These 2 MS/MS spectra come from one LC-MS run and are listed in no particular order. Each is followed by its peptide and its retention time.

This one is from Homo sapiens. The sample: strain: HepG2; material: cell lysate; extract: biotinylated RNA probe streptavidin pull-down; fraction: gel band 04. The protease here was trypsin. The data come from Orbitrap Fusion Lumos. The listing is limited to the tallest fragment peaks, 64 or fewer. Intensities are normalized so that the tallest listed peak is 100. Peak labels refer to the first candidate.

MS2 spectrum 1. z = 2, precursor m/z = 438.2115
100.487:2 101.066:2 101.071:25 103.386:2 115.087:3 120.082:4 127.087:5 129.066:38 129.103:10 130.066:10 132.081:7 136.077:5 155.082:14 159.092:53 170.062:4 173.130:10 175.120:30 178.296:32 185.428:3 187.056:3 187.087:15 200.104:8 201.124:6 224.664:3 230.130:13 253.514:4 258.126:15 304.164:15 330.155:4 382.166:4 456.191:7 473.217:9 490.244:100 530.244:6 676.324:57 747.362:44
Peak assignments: a(2) at 101.07, b(2) at 129.07, Imm-W at 159.09, y(1) at 175.12, b(3) at 200.10, int AW-CO at 230.13, int AW at 258.13, y(2) at 304.16, y(4)-NH3++ at 330.16, y(3)-NH3 at 473.22, y(3) at 490.24, y(4) at 676.32, y(5) at 747.36
Peptide call: GAAWWER [0.99]
Eluted at 21.6 min

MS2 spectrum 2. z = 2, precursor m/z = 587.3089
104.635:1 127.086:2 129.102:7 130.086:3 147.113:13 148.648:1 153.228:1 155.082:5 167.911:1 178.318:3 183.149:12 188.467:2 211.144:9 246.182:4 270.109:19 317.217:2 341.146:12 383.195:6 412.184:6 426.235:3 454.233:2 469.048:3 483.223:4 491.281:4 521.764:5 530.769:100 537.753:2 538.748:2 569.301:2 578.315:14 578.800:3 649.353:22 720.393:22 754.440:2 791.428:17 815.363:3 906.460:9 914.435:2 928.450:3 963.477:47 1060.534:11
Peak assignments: int PG-CO at 127.09, y(1)-H2O at 129.10, y(1)-NH3 at 130.09, y(1) at 147.11, int PG at 155.08, a(2) at 183.15, b(2) at 211.14, y(2) at 246.18, int PGD at 270.11, y(3) at 317.22, int PGDA at 341.15, b(4) at 383.20, int PGDAA at 412.18, a(5) at 426.24, b(5) at 454.23, int PGDAAA at 483.22, y(5) at 491.28, y(12)-H2O++ at 521.76, y(12)++ at 530.77, y(6) at 578.32, precursor-NH3++ at 578.80, y(7) at 649.35, y(8) at 720.39, y(9) at 791.43, y(10) at 906.46, b(11) at 928.45, y(11) at 963.48, y(12) at 1060.53
Peptide call: LPGDAAASSSAVK [0.99]
Eluted at 15.0 min